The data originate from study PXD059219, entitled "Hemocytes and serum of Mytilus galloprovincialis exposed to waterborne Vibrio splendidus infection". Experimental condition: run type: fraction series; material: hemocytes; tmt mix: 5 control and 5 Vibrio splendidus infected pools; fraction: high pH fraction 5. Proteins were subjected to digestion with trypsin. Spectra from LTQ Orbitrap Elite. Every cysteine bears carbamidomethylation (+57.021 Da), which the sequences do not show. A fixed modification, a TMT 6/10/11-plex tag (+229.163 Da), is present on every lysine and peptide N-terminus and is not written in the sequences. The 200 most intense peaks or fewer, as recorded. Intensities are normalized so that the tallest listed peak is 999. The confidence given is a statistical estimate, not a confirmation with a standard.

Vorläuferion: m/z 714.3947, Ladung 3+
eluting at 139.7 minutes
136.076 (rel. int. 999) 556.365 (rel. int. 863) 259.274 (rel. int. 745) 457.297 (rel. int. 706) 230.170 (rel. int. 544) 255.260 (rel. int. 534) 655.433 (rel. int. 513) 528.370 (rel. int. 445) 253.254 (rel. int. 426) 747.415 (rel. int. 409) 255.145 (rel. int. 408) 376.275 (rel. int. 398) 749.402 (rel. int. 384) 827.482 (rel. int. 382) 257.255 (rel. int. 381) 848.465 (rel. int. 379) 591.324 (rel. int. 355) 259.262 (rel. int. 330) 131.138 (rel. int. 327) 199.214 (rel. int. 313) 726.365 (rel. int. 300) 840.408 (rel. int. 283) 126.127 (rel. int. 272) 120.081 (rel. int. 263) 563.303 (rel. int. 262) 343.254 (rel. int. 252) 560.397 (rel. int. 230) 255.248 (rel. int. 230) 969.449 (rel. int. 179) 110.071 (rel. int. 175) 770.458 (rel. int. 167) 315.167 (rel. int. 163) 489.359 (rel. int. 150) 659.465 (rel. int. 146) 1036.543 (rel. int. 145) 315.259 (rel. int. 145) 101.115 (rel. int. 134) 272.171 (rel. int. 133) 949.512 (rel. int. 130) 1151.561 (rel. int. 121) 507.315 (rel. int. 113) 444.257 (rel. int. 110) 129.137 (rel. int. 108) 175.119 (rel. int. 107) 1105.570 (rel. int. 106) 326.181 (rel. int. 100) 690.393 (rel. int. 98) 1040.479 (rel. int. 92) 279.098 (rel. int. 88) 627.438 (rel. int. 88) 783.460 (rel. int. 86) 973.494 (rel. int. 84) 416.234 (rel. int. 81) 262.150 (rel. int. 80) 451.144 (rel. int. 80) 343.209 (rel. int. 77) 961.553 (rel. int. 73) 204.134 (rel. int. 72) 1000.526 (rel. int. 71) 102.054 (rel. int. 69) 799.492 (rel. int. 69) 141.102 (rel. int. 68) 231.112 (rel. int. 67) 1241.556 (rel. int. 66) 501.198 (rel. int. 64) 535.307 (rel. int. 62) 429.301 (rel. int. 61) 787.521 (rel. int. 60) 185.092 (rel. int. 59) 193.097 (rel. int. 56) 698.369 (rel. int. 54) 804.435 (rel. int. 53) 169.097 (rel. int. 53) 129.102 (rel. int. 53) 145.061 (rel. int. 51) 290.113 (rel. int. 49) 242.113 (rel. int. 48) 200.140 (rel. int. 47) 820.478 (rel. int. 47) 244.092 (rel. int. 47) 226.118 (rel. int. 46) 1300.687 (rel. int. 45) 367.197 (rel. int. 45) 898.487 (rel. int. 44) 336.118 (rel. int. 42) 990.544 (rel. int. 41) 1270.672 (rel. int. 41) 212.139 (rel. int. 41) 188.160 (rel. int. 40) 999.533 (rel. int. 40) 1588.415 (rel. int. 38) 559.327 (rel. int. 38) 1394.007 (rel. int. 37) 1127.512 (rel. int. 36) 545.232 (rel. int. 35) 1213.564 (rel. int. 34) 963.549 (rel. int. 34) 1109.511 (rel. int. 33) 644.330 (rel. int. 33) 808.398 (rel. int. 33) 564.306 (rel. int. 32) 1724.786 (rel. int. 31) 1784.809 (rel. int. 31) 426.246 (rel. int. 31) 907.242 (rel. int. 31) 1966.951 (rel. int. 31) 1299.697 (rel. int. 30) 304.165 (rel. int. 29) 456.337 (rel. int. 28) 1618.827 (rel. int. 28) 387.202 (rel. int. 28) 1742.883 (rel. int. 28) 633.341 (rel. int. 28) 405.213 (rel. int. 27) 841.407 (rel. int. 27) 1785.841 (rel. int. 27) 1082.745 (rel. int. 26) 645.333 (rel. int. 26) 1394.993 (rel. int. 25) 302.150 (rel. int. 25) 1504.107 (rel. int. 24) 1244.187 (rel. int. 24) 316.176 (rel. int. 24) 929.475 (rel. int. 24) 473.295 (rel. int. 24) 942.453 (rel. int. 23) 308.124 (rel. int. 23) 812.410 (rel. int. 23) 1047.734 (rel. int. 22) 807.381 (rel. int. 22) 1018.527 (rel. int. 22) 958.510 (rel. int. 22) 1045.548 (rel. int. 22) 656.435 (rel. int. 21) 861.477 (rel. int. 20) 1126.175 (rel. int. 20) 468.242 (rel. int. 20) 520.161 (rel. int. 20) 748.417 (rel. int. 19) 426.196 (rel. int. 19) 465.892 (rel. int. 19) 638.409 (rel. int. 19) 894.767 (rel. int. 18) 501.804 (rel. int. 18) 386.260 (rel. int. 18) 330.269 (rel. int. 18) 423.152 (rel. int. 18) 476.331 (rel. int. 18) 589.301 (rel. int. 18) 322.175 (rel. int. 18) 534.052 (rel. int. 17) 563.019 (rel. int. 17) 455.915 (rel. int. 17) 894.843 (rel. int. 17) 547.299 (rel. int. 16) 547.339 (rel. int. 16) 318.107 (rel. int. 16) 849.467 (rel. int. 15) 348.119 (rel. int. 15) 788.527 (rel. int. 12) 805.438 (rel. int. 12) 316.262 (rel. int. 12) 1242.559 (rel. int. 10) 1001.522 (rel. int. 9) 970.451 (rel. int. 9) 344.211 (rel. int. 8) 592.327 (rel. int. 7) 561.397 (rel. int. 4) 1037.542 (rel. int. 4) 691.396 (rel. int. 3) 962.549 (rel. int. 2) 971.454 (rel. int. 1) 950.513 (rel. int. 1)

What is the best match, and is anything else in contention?
GEFYNEASNLQVAIK
Assignment confidence: 99%

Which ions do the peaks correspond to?
imm E (102.054) | imm F (120.081) | tag reporter (126.127) | tag reporter (129.137) | tag reporter (131.138) | imm Y (136.076) | whole tag (230.170) | int. SNL (315.167) | y1 (376.275) | b2 (416.234) | y2 (489.359) | a3 (535.307) | y3 (560.397) | y3 isotope (561.397) | b3 (563.303) | b3 isotope (564.306) | y4 (659.465) | a4 (698.369) | b4 (726.365) | y5 (787.521) | y5 isotope (788.527) | a5 (812.410) | b5 (840.408) | b5 isotope (841.407) | b6 (969.449) | b6 isotope (970.451) | b6 2nd isotope (971.454) | b7 (1040.479) | b8-18 (1109.511) | b8 (1127.512) | a9 (1213.564) | b9 (1241.556) | b9 isotope (1242.559)

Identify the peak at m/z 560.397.
The ion at m/z 560.397 is y3, corresponding to the last 3 residues (AIK), charge 1+.

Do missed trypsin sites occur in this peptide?
No missed sites.

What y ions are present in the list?
y1, y2, y3, y4 and y5.